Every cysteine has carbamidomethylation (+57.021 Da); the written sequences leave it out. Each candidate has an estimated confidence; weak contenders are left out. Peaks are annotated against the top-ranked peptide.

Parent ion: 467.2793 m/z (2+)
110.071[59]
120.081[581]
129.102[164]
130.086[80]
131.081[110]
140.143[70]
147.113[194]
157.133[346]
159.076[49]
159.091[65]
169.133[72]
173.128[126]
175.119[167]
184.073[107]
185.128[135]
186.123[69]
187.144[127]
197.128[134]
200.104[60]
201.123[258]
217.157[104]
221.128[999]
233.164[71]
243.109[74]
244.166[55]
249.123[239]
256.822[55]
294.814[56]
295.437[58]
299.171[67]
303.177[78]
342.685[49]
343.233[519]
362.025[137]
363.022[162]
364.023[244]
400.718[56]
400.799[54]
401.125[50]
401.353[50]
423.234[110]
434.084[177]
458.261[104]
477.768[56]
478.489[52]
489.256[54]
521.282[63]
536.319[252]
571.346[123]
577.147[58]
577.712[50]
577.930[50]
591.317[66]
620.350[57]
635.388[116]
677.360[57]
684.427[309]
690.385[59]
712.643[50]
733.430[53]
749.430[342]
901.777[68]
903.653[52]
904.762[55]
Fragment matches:
175.119 y1+ +R
423.234 y3+ +FT
536.319 y4+ +L
635.388 y5+ +V
749.430 y6+ +N
185.128 b2+ +AL
299.171 b3+ +N
157.133 a2+
120.081 imm. F
Plausible peptides:
1) ALNVLFTR | confident, 98%
Chemical formula: C43H72N12O11
Theoretical neutral mass: 932.5444 Da
Precursor error: -0.3 ppm
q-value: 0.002
Taxon: Phaffia rhodozyma
Order not fixed by the main ion series: A1-L2, F6-T7

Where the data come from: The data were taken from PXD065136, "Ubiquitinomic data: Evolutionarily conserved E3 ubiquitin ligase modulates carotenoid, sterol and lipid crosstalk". In terms of species, the sample is from Phaffia rhodozyma. Sample details: strain: CBS 6938; material: cells; time: 12 h culture; extract: K-ε-GG ubiquitin remnant peptide enrichment. Proteolytic enzyme: trypsin. Precursors were fragmented using HCD; instrument: Q Exactive HF-X.